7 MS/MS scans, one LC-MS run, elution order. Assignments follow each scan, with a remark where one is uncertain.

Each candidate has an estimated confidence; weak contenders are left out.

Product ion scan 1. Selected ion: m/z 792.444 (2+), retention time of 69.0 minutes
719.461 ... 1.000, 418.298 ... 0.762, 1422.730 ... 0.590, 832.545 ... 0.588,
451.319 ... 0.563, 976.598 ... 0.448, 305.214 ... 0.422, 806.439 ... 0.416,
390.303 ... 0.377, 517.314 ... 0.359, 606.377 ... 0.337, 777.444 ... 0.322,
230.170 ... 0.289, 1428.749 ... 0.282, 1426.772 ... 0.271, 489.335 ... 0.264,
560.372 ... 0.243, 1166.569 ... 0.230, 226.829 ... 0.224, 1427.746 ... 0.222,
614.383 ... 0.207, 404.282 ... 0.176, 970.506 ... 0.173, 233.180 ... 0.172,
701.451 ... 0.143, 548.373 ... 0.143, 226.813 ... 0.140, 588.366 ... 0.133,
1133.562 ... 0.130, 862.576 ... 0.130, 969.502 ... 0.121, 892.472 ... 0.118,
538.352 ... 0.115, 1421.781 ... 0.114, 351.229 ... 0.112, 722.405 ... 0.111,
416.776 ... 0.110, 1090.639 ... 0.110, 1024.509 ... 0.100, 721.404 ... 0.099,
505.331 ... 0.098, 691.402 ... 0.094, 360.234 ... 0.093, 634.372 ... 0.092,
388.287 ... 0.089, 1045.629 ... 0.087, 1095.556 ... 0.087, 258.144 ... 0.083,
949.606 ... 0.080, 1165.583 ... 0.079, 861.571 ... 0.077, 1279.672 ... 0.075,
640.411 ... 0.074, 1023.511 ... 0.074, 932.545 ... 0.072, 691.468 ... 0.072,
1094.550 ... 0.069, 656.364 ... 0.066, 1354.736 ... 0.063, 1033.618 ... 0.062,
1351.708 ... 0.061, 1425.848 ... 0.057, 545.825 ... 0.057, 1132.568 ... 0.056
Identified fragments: y1 +K[TMTpro] 451.32, y2 +Y 614.38, y3 +Y 777.44, y4 +D 892.47, y5 +M 1023.51, y6 +A 1094.55, y7 +A 1165.58, b1 +[TMTpro]-I 418.30, b2 +A 489.34, b3 +A 560.37, b5 +MD 806.44, b6 +Y 969.50, b7 +Y 1132.57, a1 390.30, whole tag 305.21, b6 isotope 970.51, y5 isotope 1024.51, y6 isotope 1095.56, b7 isotope 1133.56
Top hit: [TMTpro]-IAAMDYYK[TMTpro] selected as M+1 99%
Mods: a TMTpro tag on the N-terminus and a TMTpro tag on K8; Calculated mass: 1581.8722 Da; Share of listed intensity explained: 36%; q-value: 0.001; Neutral mass: 1582.873 Da (M+1 peak)

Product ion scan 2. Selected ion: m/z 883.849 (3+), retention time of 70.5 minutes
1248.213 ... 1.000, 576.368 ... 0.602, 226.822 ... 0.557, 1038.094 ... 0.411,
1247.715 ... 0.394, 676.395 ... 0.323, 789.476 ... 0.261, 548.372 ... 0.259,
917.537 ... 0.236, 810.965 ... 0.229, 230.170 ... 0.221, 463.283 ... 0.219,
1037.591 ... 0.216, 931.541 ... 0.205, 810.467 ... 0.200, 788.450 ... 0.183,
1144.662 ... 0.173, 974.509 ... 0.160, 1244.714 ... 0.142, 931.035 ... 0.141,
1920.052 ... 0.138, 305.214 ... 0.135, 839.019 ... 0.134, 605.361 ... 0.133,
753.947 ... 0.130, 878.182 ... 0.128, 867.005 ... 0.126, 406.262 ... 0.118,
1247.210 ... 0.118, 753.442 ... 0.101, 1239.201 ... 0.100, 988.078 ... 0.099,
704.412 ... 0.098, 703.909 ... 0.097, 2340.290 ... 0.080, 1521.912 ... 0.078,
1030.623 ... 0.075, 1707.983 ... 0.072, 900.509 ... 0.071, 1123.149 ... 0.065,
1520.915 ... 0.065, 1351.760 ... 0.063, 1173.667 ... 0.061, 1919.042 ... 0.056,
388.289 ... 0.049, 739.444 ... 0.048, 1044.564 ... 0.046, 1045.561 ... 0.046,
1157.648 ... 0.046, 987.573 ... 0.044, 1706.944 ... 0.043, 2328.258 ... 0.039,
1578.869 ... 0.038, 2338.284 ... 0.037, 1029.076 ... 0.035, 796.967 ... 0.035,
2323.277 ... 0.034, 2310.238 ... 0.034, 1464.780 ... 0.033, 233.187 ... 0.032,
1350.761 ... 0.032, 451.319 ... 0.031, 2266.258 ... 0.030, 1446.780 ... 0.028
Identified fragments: y1 +K[TMTpro] 451.32, y3 +D[Dehydrated]G 605.36, y4 +A 676.40, y5 +I 789.48, y6 +Q 917.54, y7 +I 1030.62, y8 +N 1144.66, y14^2 1037.59, b1 +[TMTpro]-T 406.26, b2 +G 463.28, b3 +I 576.37, b5 +PD 788.45, b7 +AD 974.51, b8^2 +K[TMTpro] 703.91, b9^2 +V 753.44, b10^2 +N 810.47, b11^2 +I 867.01, b12^2 +Q 931.04, b13^2 +I 987.57, y6-NH3 900.51, y14-NH3^2 1029.08, a3 548.37, prec-NH3^3 878.18, whole tag 305.21, b8^2 isotope 704.41, b9^2 isotope 753.95, b10^2 isotope 810.97, b12^2 isotope 931.54, b13^2 isotope 988.08, y14^2 isotope 1038.09
Top hit: [TMTpro]-TGIPDADK[TMTpro]VNIQIAD[Dehydrated]GK[TMTpro] 90%
Mods: a TMTpro tag on the N-terminus, a TMTpro tag on K8, dehydration on D15 and a TMTpro tag on K17; Calculated mass: 2648.5319 Da; Share of listed intensity explained: 57%; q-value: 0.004; Neutral mass: 2648.525 Da

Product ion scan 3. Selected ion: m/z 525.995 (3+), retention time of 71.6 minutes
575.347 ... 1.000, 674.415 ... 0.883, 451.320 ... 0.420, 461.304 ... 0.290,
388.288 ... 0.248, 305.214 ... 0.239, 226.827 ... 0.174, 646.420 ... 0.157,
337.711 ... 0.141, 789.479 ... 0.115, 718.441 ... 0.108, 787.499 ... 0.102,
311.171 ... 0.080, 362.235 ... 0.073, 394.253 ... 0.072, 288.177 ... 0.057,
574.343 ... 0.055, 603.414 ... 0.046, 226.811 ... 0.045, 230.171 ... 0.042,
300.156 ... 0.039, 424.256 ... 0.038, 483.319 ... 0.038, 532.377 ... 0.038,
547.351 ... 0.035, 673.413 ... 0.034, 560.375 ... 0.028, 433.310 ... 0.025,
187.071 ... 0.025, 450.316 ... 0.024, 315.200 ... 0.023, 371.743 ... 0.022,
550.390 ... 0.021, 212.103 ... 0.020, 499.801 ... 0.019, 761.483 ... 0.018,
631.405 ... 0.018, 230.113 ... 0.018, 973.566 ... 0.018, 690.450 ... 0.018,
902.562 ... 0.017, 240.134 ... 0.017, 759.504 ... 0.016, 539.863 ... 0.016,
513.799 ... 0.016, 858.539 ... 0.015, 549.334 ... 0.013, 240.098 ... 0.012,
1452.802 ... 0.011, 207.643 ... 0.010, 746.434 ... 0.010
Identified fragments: no assignments
Top hit: unknown
Neutral mass: 1574.963 Da

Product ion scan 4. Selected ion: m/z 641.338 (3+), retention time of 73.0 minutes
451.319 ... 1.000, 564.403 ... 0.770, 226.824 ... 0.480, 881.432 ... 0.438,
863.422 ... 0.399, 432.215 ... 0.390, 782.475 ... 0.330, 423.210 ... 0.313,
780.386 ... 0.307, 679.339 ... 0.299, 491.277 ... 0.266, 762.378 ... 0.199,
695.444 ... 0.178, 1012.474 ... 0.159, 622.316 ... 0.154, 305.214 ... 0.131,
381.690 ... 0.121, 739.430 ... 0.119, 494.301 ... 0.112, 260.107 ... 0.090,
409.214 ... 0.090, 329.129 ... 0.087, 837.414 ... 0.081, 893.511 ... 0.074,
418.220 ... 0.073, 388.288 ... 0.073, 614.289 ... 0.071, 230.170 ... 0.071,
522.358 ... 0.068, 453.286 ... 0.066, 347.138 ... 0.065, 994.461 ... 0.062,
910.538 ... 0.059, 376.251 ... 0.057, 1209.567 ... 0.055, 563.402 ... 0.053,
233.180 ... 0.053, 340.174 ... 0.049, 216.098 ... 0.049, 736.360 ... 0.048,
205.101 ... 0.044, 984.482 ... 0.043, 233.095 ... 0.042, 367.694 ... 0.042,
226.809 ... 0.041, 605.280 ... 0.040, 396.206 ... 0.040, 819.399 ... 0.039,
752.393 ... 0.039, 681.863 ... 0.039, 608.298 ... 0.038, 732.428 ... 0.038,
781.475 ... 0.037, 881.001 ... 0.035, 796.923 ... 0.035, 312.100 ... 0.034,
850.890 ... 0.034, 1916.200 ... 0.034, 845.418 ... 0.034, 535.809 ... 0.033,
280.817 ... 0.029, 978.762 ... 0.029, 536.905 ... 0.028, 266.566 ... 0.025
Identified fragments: y1 +K[TMTpro] 451.32, y2 +L 564.40, y3 +M 695.44, y4 +S 782.48, y5 +Q 910.54, b1 +[TMTpro]-A 376.25, b2 +D 491.28, b3 +M 622.32, b4 +G 679.34, b5 +T 780.39, b6 +T 881.43, b7 +M 1012.47, y5-NH3 893.51, b5-H2O 762.38, b6-H2O 863.42, b7-H2O 994.46, a5 752.39, a7 984.48, TM-CO internal 205.10, QS internal 216.10, TM internal 233.10, MQ internal 260.11, MQS-H2O internal 329.13, MQS internal 347.14, whole tag 305.21
Top hit: [TMTpro]-ADMGTTMQSMLK[TMTpro] 99%
Mods: a TMTpro tag on the N-terminus and a TMTpro tag on K12; Calculated mass: 1920.9968 Da; Share of listed intensity explained: 63%; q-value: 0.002; Neutral mass: 1920.992 Da

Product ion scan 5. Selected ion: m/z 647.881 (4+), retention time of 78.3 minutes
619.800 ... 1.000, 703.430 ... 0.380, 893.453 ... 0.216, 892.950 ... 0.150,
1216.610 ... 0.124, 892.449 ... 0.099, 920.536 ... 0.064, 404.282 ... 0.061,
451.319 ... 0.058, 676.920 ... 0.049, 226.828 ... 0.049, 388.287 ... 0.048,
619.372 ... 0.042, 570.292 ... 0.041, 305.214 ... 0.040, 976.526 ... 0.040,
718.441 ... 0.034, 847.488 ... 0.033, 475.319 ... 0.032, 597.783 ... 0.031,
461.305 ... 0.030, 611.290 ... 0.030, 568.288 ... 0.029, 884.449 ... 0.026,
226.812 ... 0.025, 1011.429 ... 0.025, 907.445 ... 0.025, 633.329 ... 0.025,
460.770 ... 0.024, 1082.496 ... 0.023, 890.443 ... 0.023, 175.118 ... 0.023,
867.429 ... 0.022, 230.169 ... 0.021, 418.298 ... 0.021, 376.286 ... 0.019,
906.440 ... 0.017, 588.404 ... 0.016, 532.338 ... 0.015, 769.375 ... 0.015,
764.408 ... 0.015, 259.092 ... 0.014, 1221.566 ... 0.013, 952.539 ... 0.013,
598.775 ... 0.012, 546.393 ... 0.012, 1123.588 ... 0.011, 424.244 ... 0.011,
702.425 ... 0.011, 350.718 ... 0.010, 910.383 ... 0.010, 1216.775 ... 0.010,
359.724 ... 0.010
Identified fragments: y1 +K[TMTpro] 451.32, y6 920.54, y6^2 460.77, y7^2 +K[TMTpro] 676.92, b1 +[TMTpro]-I 418.30, b2 +N 532.34, b3 +S 619.37, b4 +V 718.44, b5 +E 847.49, b6 +E 976.53, b7 +F 1123.59, whole tag 305.21
Top hit: [TMTpro]-INSVEEFIK[TMTpro]PGQ[Deamidated]SVK[TMTpro] 85%; something else 15%
Mods: a TMTpro tag on the N-terminus, a TMTpro tag on K9, deamidation on Q12 and a TMTpro tag on K15; Calculated mass: 2587.5043 Da; Share of listed intensity explained: 13%; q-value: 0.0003; Neutral mass: 2587.495 Da

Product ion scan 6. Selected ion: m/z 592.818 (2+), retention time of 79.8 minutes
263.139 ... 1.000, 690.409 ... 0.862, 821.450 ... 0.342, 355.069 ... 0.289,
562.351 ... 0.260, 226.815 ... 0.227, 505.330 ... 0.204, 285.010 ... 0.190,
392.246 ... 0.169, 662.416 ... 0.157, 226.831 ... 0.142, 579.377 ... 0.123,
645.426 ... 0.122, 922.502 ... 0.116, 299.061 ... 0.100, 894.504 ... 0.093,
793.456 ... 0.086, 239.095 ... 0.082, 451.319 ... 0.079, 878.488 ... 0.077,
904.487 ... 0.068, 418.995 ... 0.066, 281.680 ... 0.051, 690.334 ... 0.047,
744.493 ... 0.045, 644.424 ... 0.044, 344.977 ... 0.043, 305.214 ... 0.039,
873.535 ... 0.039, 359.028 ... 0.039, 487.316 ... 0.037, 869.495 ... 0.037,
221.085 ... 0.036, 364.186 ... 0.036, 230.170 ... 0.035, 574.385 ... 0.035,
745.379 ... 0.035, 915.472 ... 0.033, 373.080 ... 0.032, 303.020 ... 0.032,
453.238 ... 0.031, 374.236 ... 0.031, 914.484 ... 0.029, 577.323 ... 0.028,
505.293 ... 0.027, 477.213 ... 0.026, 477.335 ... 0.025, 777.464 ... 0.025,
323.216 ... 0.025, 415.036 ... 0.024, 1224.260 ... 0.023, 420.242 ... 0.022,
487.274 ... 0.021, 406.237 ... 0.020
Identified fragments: y2 +PF 263.14, y3 +T 364.19, b1 +[TMTpro]-S 392.25, b2 +L 505.33, b3 +G 562.35, b4 +Q 690.41, b5 +M 821.45, b6 +T 922.50, y4-H2O 477.21, b2-H2O 487.32, b6-H2O 904.49, a2 477.34, a4 662.42, a5 793.46, a6 894.50, whole tag 305.21
Top hit: [TMTpro]-SLGQMTPF 99%
Mods: a TMTpro tag on the N-terminus; Calculated mass: 1183.6232 Da; Share of listed intensity explained: 60%; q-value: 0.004; Neutral mass: 1183.621 Da

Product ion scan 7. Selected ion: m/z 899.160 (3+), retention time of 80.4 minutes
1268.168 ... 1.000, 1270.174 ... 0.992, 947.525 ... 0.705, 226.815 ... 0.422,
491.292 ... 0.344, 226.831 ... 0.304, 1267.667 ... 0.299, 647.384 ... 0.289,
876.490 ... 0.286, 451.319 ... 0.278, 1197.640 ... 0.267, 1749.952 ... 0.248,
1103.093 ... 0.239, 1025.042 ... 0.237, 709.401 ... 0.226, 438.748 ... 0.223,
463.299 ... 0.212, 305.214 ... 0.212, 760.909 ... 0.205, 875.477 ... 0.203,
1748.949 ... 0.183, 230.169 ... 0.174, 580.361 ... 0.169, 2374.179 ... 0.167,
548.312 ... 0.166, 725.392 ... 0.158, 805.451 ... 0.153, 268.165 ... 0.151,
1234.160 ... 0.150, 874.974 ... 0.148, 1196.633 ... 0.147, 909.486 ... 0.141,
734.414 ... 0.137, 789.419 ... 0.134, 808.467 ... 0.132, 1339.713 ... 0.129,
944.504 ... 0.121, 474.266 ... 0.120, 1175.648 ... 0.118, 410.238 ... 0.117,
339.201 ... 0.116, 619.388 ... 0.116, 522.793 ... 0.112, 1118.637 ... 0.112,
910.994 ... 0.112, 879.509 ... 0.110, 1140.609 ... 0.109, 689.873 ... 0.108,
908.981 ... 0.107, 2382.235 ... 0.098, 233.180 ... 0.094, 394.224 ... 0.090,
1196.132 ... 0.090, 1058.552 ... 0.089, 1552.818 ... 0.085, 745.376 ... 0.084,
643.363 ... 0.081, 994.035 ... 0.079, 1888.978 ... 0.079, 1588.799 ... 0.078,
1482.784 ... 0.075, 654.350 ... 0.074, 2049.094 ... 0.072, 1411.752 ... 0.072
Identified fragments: no assignments
Top hit: not identified
Neutral mass: 2694.458 Da

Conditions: The digestion used trypsin. Spectra were acquired on Orbitrap Fusion Lumos.